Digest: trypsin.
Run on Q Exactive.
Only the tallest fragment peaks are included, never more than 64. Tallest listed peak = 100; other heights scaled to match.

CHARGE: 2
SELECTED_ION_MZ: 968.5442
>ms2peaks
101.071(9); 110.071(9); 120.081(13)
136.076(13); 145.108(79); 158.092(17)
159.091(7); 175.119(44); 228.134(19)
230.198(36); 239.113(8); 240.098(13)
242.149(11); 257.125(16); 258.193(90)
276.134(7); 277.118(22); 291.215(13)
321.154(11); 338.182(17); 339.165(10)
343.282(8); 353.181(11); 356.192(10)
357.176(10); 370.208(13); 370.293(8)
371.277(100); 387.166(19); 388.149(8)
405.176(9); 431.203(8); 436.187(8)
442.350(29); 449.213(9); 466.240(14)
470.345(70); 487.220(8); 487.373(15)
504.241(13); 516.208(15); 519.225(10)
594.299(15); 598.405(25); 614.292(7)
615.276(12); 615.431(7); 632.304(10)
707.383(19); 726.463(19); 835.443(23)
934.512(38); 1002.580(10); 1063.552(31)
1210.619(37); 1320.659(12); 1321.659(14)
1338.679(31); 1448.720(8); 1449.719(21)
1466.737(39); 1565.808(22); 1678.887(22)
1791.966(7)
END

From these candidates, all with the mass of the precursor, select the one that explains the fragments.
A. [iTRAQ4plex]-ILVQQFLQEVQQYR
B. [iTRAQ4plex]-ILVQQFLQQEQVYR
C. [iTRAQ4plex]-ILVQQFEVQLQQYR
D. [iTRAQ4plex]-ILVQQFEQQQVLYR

Select C ([iTRAQ4plex]-ILVQQFEVQLQQYR). Looking at matched b and y ions, we get 15 for A, 13 for B, 19 for C and 15 for D.

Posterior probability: 99%
Marked peaks: 175.119 = y(1) +R; 338.182 = y(2) +Y; 466.240 = y(3) +Q; 594.299 = y(4) +Q; 707.383 = y(5) +L; 835.443 = y(6) +Q; 934.512 = y(7) +V; 1063.552 = y(8) +E; 1210.619 = y(9) +F; 1338.679 = y(10) +Q; 1466.737 = y(11) +Q; 1565.808 = y(12) +V; 1678.887 = y(13) +L; 258.193 = b(1) +[iTRAQ4plex]-I; 371.277 = b(2) +L; 470.345 = b(3) +V; 598.405 = b(4) +Q; 726.463 = b(5) +Q; 1002.580 = b(7) +FE; 158.092 = y(1)-NH3; 321.154 = y(2)-NH3; 449.213 = y(3)-NH3; 1320.659 = y(10)-H2O; 1321.659 = y(10)-NH3; 1448.720 = y(11)-H2O; 1449.719 = y(11)-NH3; 230.198 = a(1); 343.282 = a(2); 442.350 = a(3); 228.134 = internal-VQ; 242.149 = internal-QL; 257.125 = internal-QQ; 276.134 = internal-QF; 277.118 = internal-FE; 339.165 = internal-EVQ-H2O; 356.192 = internal-VQQ; 357.176 = internal-EVQ; 370.208 = internal-QLQ; 387.166 = internal-QFE-H2O; 405.176 = internal-QFE; 504.241 = internal-QFEV; 101.071 = Imm-Q; 120.081 = Imm-F; 136.076 = Imm-Y; 145.108 = whole tag